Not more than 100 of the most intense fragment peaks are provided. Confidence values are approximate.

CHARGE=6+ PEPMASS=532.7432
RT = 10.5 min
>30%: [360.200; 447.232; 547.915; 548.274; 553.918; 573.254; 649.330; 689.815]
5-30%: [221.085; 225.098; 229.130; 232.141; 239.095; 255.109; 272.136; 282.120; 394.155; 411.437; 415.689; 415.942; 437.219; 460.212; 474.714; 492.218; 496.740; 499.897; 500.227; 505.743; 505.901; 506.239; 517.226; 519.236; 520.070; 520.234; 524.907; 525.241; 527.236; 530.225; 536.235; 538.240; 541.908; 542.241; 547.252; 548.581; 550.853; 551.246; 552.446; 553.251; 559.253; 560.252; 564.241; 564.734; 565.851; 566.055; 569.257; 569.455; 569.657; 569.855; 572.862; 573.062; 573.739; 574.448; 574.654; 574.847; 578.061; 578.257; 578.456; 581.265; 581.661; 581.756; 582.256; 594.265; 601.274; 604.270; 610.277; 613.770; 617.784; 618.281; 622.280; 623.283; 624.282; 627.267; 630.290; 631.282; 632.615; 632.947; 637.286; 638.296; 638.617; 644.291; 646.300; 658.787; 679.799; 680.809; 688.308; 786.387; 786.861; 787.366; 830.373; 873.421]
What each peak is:
| m/z | ion |
|---|---|
| 232.141 | y2 |
| 255.109 | b3-17 |
| 272.136 | b3 |
| 282.120 | internal GSH |
| 360.200 | y3 |
| 447.232 | y4 |
| 460.212 | y13^3 |
| 496.740 | y9-18^2 |
| 505.743 | y9^2 |
| 505.901 | y14^3 |
| 506.239 | y14^3 13C |
| 524.907 | y15^3 |
| 525.241 | y15^3 13C |
| 538.240 | b10^2 |
| 553.918 | y16^3 |
| 581.756 | b11^2 |
| 582.256 | b11^2 13C |
| 617.784 | y11^2 |
| 618.281 | y11^2 13C |
| 622.280 | b12-18^2 |
| 631.282 | b12^2 |
| 644.291 | y18^3 |
| 646.300 | y12^2 |
| 649.330 | y6 |
| 679.799 | b13-18^2 |
| 680.809 | y13-18^2 |
| 689.815 | y13^2 |
| 786.387 | y7 |
| 786.861 | y15^2 |
| 787.366 | y15^2 13C |
| 830.373 | y16^2 |
| 873.421 | y8 |
Possible sequences:
1. GGR(+0.98)QGSHHEQSVDRSGHSGSHHSHTTSQGR	75%

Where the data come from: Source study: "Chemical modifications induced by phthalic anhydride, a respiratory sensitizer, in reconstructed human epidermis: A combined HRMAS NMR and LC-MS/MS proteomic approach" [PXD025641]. The origin of the sample is Homo sapiens. Proteolysis was carried out with trypsin. Measured on Q Exactive HF.